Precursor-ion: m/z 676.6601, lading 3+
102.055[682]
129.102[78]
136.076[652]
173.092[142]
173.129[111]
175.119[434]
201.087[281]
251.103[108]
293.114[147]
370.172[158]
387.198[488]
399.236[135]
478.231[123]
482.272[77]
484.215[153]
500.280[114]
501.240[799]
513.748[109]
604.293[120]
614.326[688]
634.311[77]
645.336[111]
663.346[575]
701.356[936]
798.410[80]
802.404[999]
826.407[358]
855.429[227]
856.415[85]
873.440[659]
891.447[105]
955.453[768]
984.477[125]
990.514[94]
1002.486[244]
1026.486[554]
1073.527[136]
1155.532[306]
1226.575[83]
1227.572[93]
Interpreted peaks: 102.055 is Imm-E, 136.076 is Imm-Y, 173.092 is AT internal, 175.119 is y1+, 201.087 is EA internal, 293.114 is YE internal, 370.172 is y3-NH3+, 387.198 is y3+, 399.236 is b4+, 478.231 is b8++, 482.272 is b5-H2O+, 484.215 is y4-NH3+, 500.280 is b5+, 501.240 is y4+, 513.748 is b9++, 614.326 is y5+, 645.336 is b6-H2O+, 663.346 is b6+, 701.356 is y6+, 798.410 is a7+, 802.404 is y7+, 826.407 is b7+, 855.429 is y8-H2O+, 856.415 is y8-NH3+, 873.440 is y8+, 955.453 is b8+, 984.477 is y9-H2O+, 1002.486 is y9+, 1026.486 is b9+, 1073.527 is y10+, 1155.532 is b10+, 1226.575 is b11+, 1227.572 is b11+ isotope
Rank 1: KGNVTYYEAEATSINPDR, 0.99
Error: -0.6 ppm
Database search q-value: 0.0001
Protein's organism: Saccharomyces cerevisiae
Order taken from the database: K1-V4, P16-D17

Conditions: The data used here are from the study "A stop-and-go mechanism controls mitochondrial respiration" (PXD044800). Taxonomy: Saccharomyces cerevisiae. Mitochondria solubilised in digitonin for blue-native PAGE slices, or in Laemmli buffer for SDS-PAGE sections; in-gel tryptic digestion; nano-LC C18 reversed phase; Orbitrap Exploris 480, positive mode, data-dependent HCD MS/MS, label-free. Recorded for this sample: material: mitochondria. Digestion: trypsin. Instrument used: Orbitrap Exploris 480.